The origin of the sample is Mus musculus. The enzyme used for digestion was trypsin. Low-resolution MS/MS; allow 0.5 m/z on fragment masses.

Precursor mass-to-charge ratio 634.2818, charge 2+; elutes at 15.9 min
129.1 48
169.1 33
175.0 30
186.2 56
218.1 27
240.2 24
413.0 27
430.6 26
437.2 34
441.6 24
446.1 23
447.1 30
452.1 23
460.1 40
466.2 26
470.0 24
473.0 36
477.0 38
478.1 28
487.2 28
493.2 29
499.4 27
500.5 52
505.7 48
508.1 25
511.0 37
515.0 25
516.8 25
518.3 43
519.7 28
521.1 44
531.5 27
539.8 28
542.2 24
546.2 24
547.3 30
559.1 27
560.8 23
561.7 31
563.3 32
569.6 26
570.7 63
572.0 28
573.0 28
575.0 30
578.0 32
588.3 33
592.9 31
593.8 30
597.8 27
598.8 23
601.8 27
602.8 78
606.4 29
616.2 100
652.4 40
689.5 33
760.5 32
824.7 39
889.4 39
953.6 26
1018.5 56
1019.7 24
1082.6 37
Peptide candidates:
1. GQEEATQTTM[Oxidation]R 0.95
Formula: C48H82N16O22S; Intensity explained: 18%; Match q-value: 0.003; Neutral mass: 1266.549 Da; Stretches of unproven order: G1-Q2, A5-T6, Q7-M10
Interpreted peaks:
b2-NH3: 169.1
y1: 175.0
b2: 186.2
y7²⁺: 413.0
b6: 616.2
y5: 652.4
y7: 824.7
y8: 953.6
y9: 1082.6